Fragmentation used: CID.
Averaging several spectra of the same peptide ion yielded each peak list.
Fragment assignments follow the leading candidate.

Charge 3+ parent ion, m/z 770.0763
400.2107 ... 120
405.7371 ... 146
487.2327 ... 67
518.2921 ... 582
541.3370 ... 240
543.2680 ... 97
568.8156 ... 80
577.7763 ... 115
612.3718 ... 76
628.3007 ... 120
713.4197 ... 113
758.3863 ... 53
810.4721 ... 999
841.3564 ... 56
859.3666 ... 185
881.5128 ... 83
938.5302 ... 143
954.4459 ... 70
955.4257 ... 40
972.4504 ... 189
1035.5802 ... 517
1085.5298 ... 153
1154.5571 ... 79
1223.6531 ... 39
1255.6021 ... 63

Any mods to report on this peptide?
No, nothing to report.

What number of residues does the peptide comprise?
The peptide has 23 residues.

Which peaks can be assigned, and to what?
- 541.34: y_5
- 612.37: y_6 +A
- 713.42: y_7 +T
- 810.47: y_8 +P
- 405.74: y_8++
- 881.51: y_9 +A
- 938.53: y_10 +G
- 1035.58: y_11 +P
- 518.29: y_11++
- 568.82: y_12++ +T
- 1223.65: y_13 +S
- 400.21: b_4
- 859.37: b_8
- 972.45: b_9 +L
- 1085.53: b_10 +L
- 841.36: b_8-H2O
- 954.45: b_9-H2O
- 955.43: b_9-NH3
- 1154.56: b_11-H2O
- 1255.60: b_12-H2O

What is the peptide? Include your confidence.
GTLQSDQELLSTPGAPTAPIVGR - confident, 99%

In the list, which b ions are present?
b4, b8, b9 and b10.

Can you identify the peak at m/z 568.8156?
That peak, m/z 568.8156, is y_12++: the last 12 residues (TPGAPTAPIVGR), charge 2+.